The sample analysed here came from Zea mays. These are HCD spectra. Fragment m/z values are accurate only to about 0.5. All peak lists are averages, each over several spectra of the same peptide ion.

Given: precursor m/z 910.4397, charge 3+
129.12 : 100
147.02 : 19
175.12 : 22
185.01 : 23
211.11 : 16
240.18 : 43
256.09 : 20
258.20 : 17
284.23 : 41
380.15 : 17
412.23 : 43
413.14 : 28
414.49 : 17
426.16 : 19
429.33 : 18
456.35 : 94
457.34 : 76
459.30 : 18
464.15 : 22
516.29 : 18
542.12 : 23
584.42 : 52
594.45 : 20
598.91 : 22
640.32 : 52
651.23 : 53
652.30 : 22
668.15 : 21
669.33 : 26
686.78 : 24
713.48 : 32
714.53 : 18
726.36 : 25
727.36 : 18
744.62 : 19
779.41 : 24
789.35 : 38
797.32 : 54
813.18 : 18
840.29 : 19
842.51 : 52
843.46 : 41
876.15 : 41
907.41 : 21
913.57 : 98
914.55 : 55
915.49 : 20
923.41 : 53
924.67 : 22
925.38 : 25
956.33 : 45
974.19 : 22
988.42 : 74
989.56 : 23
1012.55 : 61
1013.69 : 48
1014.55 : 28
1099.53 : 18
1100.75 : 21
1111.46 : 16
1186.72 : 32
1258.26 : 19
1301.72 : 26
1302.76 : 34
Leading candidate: SKPADQQPSDM(ox)QVDSSVAEEKPAIR (prob. 90%)
Matched intensity: 35%
Bond coverage: 12 of 24
Stretches of unproven order: S1-D5, P8-V13, P22-I24
Ion assignments: 175.12 = y1; 456.35 = y4; 584.42 = y5; 651.23 = y12^2+; 713.48 = y6; 714.53 = y6 13C; 744.62 = y20^3+; 842.51 = y7; 913.57 = y8; 914.55 = y8 13C; 988.42 = y18^2+; 1012.55 = y9; 1013.69 = y9 13C; 1099.53 = y10; 1186.72 = y11; 1301.72 = y12